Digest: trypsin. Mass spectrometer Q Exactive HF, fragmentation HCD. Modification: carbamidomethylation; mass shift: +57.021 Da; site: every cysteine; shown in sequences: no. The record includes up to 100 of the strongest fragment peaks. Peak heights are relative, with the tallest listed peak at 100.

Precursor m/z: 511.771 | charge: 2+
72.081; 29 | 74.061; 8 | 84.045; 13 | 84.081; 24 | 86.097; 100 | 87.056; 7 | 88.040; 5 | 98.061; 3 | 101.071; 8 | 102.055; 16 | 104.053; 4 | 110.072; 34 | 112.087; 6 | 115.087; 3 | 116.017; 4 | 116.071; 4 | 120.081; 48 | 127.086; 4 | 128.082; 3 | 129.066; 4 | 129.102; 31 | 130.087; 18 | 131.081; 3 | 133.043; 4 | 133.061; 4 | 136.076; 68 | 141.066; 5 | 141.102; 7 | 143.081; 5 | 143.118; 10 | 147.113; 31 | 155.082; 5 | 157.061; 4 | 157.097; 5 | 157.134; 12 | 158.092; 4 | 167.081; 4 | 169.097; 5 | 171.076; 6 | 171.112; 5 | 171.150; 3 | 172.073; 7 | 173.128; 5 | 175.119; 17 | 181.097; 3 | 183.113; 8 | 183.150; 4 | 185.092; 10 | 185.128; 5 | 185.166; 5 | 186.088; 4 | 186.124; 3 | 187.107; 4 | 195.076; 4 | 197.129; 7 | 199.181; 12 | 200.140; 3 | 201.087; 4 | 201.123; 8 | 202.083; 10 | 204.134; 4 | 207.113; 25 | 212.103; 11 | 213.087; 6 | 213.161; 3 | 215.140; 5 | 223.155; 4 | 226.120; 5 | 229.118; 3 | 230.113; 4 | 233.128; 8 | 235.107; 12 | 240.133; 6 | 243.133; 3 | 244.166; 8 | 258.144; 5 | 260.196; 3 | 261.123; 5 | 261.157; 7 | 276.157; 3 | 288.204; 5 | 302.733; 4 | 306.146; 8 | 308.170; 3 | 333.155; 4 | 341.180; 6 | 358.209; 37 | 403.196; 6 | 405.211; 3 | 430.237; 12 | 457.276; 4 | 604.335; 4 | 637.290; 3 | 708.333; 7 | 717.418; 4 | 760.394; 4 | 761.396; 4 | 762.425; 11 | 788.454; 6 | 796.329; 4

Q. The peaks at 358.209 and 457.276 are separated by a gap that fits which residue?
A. The peaks are 99.067 apart, matching valine (V) with residue mass 99.068.

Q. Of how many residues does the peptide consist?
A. Residues: 9.

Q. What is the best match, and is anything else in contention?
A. YPSAFVPNK
Estimated probability: 0.99

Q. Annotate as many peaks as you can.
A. 147.113 = y1+ | 261.157 = y2+ | 358.209 = y3+ | 457.276 = y4+ | 430.237 = y8++ | 261.123 = b2+ | 129.102 = y1-H2O+ | 130.087 = y1-NH3+ | 341.180 = y3-NH3+ | 233.128 = a2+ | 306.146 = internal SAF | 403.196 = internal PSAF | 405.211 = internal SAFV | 72.081 = immonium V | 84.081 = immonium K-NH3 | 87.056 = immonium N | 120.081 = immonium F | 136.076 = immonium Y

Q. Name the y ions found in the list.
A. y1, y2, y3, y4 and y8.

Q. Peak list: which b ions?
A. b2.

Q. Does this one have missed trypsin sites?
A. Zero.

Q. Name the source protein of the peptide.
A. Hypoxia up-regulated protein 1 (CELE_T24H7.2, Q22758, Caenorhabditis elegans), residues 662 to 670.